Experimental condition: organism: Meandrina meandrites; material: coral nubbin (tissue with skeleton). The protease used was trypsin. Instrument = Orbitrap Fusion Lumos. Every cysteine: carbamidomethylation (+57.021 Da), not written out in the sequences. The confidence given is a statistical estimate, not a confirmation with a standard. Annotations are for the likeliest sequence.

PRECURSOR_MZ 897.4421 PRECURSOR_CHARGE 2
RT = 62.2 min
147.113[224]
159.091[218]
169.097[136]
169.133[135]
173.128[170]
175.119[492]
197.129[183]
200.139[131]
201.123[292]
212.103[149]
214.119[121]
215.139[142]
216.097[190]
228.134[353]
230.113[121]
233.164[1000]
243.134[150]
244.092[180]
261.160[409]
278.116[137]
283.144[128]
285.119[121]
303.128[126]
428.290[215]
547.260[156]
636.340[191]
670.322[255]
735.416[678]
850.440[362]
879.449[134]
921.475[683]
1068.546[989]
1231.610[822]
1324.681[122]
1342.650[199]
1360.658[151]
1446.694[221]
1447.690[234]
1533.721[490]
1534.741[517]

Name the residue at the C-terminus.
It is arginine (R).

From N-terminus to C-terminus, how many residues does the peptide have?
The peptide is 15 residues long.

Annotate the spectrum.
175.12: y1+; 636.34: y5+; 735.42: y6+; 850.44: y7+; 921.48: y8+; 1068.55: y9+; 1231.61: y10+; 1446.69: y12+; 1533.72: y13+; 261.16: b2+; 1342.65: y11-NH3+; 233.16: a2+; 173.13: internal-IS-CO; 200.14: internal-NL-CO; 201.12: internal-IS; 214.12: internal-VN; 216.10: internal-SQ; 228.13: internal-NL; 285.12: internal-SSQ-H2O; 303.13: internal-SSQ; 1447.69: y12+ iso1

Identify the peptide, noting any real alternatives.
FISSQYFADVNLFSR - 90%